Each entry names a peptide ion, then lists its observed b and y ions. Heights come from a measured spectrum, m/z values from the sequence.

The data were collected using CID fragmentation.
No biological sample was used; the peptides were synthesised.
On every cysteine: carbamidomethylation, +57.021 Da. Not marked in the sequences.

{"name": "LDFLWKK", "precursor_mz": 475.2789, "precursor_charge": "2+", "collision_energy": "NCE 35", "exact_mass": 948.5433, "ms2": [[147.113,2,"y1"],[229.118,11,"b2"],[275.208,3,"y2"],[361.223,100,"y5 2+"],[376.187,6,"b3"],[418.737,33,"y6 2+"],[461.287,14,"y3"],[489.271,2,"b4"],[574.371,21,"y4"],[675.350,3,"b5"],[721.440,33,"y5"],[803.445,6,"b6"],[836.466,22,"y6"]]}

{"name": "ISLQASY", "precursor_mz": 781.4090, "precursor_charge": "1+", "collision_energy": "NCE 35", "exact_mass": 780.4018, "ms2": [[269.113,6,"y2"],[314.207,6,"b3"],[340.150,3,"y3"],[442.266,49,"b4"],[468.209,37,"y4"],[513.303,100,"b5"],[581.293,37,"y5"],[600.335,96,"b6"],[668.325,6,"y6"]]}

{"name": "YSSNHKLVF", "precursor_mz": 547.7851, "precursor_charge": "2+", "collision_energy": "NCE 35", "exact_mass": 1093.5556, "ms2": [[166.086,3,"y1"],[251.103,4,"b2"],[265.155,6,"y2"],[415.711,8,"b7 2+"],[422.737,8,"y7 2+"],[465.246,100,"b8 2+"],[506.334,4,"y4"],[589.237,3,"b5"],[643.393,3,"y5"],[717.331,4,"b6"],[757.436,2,"y6"],[830.416,11,"b7"],[844.468,4,"y7"],[929.484,7,"b8"],[931.500,1,"y8"]]}

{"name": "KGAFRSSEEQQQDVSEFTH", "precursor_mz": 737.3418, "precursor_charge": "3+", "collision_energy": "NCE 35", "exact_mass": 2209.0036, "ms2": [[257.124,7,"y2"],[404.193,10,"y3"],[432.222,6,"b8 2+"],[496.743,8,"b9 2+"],[533.235,5,"y4"],[560.330,17,"b5"],[609.773,1,"y10 2+"],[620.267,35,"y5"],[624.802,22,"b11 2+"],[647.362,1,"b6"],[674.294,2,"y11 2+"],[688.831,18,"b12 2+"],[719.336,27,"y6"],[738.815,1,"y12 2+"],[746.345,22,"b13 2+"],[782.332,3,"y13 2+"],[795.879,16,"b14 2+"],[825.848,1,"y14 2+"],[834.363,34,"y7"],[839.395,9,"b15 2+"],[863.437,8,"b8"],[903.898,28,"y15 2+"],[962.421,13,"y8"],[977.451,36,"b17 2+"],[992.480,17,"b9"],[1012.951,10,"y17 2+"],[1027.974,89,"b18 2+"],[1041.462,100,"y18 2+"],[1090.480,4,"y9"],[1120.538,14,"b10"],[1218.539,2,"y10"],[1248.597,5,"b11"],[1347.581,2,"y11"]]}

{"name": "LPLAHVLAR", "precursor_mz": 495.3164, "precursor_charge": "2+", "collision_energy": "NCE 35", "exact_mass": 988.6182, "ms2": [[175.119,3,"y1"],[211.144,6,"b2"],[246.156,4,"y2"],[298.187,6,"y5 2+"],[324.228,3,"b3"],[333.706,4,"y6 2+"],[359.240,6,"y3"],[390.248,13,"y7 2+"],[395.265,6,"b4"],[438.774,100,"y8 2+"],[458.309,11,"y4"],[532.324,4,"b5"],[595.367,25,"y5"],[631.393,4,"b6"],[666.405,20,"y6"],[744.477,2,"b7"],[779.489,18,"y7"],[815.514,3,"b8"],[876.541,3,"y8"]]}

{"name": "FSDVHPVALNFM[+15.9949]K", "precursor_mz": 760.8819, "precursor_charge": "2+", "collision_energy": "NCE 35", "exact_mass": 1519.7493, "ms2": [[350.135,6,"b3"],[441.217,2,"y3"],[449.203,3,"b4"],[468.255,1,"y8 2+"],[536.784,12,"y9 2+"],[540.777,6,"b10 2+"],[555.260,6,"y4"],[586.262,66,"b5"],[614.311,2,"b11 2+"],[643.832,7,"y11 2+"],[668.344,4,"y5"],[683.315,3,"b6"],[687.829,3,"b12 2+"],[739.381,10,"y6"],[782.383,6,"b7"],[838.449,4,"y7"],[853.420,4,"b8"],[935.502,100,"y8"],[966.504,8,"b9"],[1072.561,18,"y9"],[1080.547,4,"b10"],[1227.616,4,"b11"],[1374.651,4,"b12"]]}

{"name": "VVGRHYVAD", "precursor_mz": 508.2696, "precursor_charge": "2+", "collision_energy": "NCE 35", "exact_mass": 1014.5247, "ms2": [[199.144,3,"b2"],[205.082,6,"y2"],[304.150,2,"y3"],[356.698,30,"b6 2+"],[406.232,100,"b7 2+"],[409.201,9,"y7 2+"],[412.267,2,"b4"],[441.751,79,"b8 2+"],[458.735,12,"y8 2+"],[467.214,3,"y4"],[549.326,9,"b5"],[604.273,2,"y5"],[712.389,17,"b6"],[811.457,16,"b7"],[817.395,22,"y7"],[916.464,1,"y8"]]}

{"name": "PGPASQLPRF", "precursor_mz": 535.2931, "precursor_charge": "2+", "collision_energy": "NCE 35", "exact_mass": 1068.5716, "ms2": [[155.081,2,"b2"],[252.134,4,"b3"],[322.187,5,"y2"],[323.171,13,"b4"],[410.203,5,"b5"],[419.240,44,"y3"],[452.754,12,"b9 2+"],[458.256,100,"y8 2+"],[486.767,25,"y9 2+"],[651.346,15,"b7"],[660.383,21,"y5"],[747.415,48,"y6"],[748.399,18,"b8"],[818.452,12,"y7"],[915.505,18,"y8"],[972.526,16,"y9"]]}

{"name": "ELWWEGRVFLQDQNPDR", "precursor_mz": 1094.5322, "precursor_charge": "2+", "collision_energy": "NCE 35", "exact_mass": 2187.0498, "ms2": [[387.199,4,"y3"],[501.242,2,"y4"],[629.300,69,"y5"],[694.357,1,"y11 2+"],[722.872,33,"b11 2+"],[744.335,5,"b5"],[872.386,5,"y7"],[880.429,2,"y14 2+"],[957.458,6,"b7"],[973.469,5,"y15 2+"],[985.470,7,"y8"],[1030.011,45,"y16 2+"],[1056.526,3,"b8"],[1132.538,12,"y9"],[1203.595,4,"b9"],[1231.607,9,"y10"],[1316.679,5,"b10"],[1444.737,8,"b11"],[1559.764,100,"b12"],[1687.823,3,"b13"],[1801.866,8,"b14"]]}

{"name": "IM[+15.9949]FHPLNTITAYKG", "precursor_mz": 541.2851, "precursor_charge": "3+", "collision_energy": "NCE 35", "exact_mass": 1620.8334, "ms2": [[204.134,21,"y2"],[261.127,14,"b2"],[270.145,10,"y5 2+"],[273.131,2,"b4 2+"],[321.657,3,"b5 2+"],[326.687,7,"y6 2+"],[367.198,61,"y3"],[377.211,5,"y7 2+"],[378.199,33,"b6 2+"],[408.195,7,"b3"],[434.232,5,"y8 2+"],[435.221,47,"b7 2+"],[438.235,47,"y4"],[485.744,99,"b8 2+"],[490.774,15,"y9 2+"],[545.254,11,"b4"],[592.810,28,"b10 2+"],[607.830,6,"y11 2+"],[628.329,14,"b11 2+"],[642.307,6,"b5"],[652.366,36,"y6"],[681.364,100,"y12 2+"],[709.860,10,"b12 2+"],[753.414,20,"y7"],[754.882,52,"y13 2+"],[755.391,59,"b6"],[773.908,2,"b13 2+"],[867.457,45,"y8"],[869.434,21,"b7"],[970.482,55,"b8"],[980.541,1,"y9"],[1077.594,10,"y10"],[1083.566,9,"b9"],[1255.650,3,"b11"]]}

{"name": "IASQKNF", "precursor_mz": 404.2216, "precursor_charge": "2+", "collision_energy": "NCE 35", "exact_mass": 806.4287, "ms2": [[166.086,12,"y1"],[185.128,33,"b2"],[272.160,4,"b3"],[280.129,5,"y2"],[312.161,9,"y5 2+"],[321.682,3,"b6 2+"],[347.680,5,"y6 2+"],[528.314,3,"b5"],[536.283,5,"y4"],[623.315,100,"y5"],[642.357,14,"b6"],[694.352,14,"y6"]]}

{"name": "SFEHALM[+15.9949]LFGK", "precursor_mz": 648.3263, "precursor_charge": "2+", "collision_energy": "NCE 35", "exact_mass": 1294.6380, "ms2": [[204.134,16,"y2"],[235.108,10,"b2"],[351.203,29,"y3"],[364.150,5,"b3"],[398.225,1,"y7 2+"],[416.687,4,"b7 2+"],[464.287,27,"y4"],[466.755,100,"y8 2+"],[473.229,17,"b8 2+"],[501.209,36,"b4"],[531.276,43,"y9 2+"],[546.763,2,"b9 2+"],[572.246,53,"b5"],[575.273,5,"b10 2+"],[604.810,19,"y10 2+"],[611.322,31,"y5"],[685.330,21,"b6"],[724.406,68,"y6"],[795.443,85,"y7"],[832.366,26,"b7"],[932.502,56,"y8"],[945.450,38,"b8"],[1061.545,20,"y9"],[1092.518,49,"b9"],[1149.540,15,"b10"]]}

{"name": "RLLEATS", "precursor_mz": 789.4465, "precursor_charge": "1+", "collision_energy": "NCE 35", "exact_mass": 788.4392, "ms2": [[270.192,5,"b2"],[278.135,2,"y3"],[383.277,15,"b3"],[407.177,3,"y4"],[512.319,100,"b4"],[520.261,1,"y5"],[583.356,23,"b5"],[633.345,2,"y6"],[684.404,60,"b6"]]}